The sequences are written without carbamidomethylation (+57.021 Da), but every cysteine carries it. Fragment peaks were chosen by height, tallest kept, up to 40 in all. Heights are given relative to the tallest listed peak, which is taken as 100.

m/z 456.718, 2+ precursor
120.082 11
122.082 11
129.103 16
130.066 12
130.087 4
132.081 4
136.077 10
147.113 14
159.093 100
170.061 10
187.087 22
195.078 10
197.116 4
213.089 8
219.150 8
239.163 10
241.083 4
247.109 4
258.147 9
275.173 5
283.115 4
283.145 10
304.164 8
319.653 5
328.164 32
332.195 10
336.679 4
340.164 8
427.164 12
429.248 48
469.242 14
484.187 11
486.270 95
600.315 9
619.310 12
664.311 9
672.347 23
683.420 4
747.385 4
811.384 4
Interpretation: [Gln->pyro-Glu]-QEWGPGQK (very high)
Mods: cyclisation to pyroglutamate on the N-terminus
Theoretical neutral mass: 911.4137 Da
Intensity explained: 70%
Species: Homo sapiens
Ion assignments:
| m/z | ion |
|---|---|
| 147.113 | y1 |
| 275.173 | y2 |
| 332.195 | y3 |
| 429.248 | y4 |
| 486.270 | y5 |
| 672.347 | y6 |
| 336.679 | y6++ |
| 241.083 | b2 |
| 427.164 | b3 |
| 484.187 | b4 |
| 129.103 | y1-H2O |
| 130.087 | y1-NH3 |
| 258.147 | y2-NH3 |
| 469.242 | y5-NH3 |
| 328.164 | y6-NH3++ |
| 213.089 | a2 |
| 340.164 | internal GPGQ |
| 159.093 | W immonium |

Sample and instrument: The sample was taken from Homo sapiens. The digest was prepared with trypsin. Fragmentation type: HCD.